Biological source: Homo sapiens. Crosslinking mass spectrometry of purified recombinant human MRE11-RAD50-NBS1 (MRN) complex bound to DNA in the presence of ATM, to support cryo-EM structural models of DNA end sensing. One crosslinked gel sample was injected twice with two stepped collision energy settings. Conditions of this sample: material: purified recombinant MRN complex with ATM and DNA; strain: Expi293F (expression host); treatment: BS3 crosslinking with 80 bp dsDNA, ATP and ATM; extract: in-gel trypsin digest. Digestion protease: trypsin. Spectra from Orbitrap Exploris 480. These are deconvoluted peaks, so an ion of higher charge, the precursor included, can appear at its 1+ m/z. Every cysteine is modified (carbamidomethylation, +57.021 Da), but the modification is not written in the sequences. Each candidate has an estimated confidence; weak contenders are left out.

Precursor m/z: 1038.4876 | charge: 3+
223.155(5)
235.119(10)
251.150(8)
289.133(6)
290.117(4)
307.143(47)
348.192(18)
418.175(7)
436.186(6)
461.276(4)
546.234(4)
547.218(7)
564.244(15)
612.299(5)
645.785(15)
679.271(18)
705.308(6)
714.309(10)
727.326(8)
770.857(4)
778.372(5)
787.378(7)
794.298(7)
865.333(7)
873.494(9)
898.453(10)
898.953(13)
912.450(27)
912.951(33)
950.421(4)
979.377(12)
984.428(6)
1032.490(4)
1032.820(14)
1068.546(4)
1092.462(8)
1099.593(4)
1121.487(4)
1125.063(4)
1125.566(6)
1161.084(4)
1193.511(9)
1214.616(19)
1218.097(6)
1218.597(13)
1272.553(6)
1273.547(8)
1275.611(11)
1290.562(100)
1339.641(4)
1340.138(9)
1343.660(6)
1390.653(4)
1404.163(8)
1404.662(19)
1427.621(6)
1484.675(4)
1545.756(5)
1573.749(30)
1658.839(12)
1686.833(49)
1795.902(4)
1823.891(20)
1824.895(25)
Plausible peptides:
  ALYLQQRPEDETELHPTLNADDQECK (confidence 99%)
Formula: C131H205N37O49S; Monoisotopic mass: 3112.4408 Da; Precursor error: +0.1 ppm
Assignments: 223.155 = int LH-CO | 235.119 = int HP | 251.150 = int LH | 289.133 = y2-H2O | 290.117 = y2-NH3 | 307.143 = y2 | 348.192 = b3 | 418.175 = y3-H2O | 436.186 = y3 | 461.276 = b4 | 546.234 = y4-H2O | 547.218 = y4-NH3 | 564.244 = y4 | 612.299 = int PTLNAD | 645.785 = y11^2+ | 679.271 = y5 | 705.308 = y12-H2O^2+ | 714.309 = y12^2+ | 770.857 = y13^2+ | 778.372 = b13-H2O^2+ | 787.378 = b13^2+ | 794.298 = y6 | 865.333 = y7 | 873.494 = b7 | 912.450 = b15^2+ | 912.951 = b15^2+ iso1 | 950.421 = y16^2+ | 979.377 = y8 | 1032.490 = precursor-H2O^3+ | 1032.820 = precursor-NH3^3+ | 1092.462 = y9 | 1099.593 = b9 | 1125.063 = b19^2+ | 1125.566 = b19^2+ iso1 | 1193.511 = y10 | 1214.616 = b10 | 1218.097 = b21^2+ | 1218.597 = b21^2+ iso1 | 1272.553 = y11-H2O | 1273.547 = y11-NH3 | 1275.611 = b22^2+ | 1290.562 = y11 | 1339.641 = b23^2+ | 1340.138 = b23^2+ iso1 | 1343.660 = b11 | 1404.163 = b24^2+ | 1404.662 = b24^2+ iso1 | 1427.621 = y12 | 1545.756 = a13 | 1573.749 = b13 | 1658.839 = a14 | 1686.833 = b14 | 1795.902 = a15 | 1823.891 = b15 | 1824.895 = b15 iso1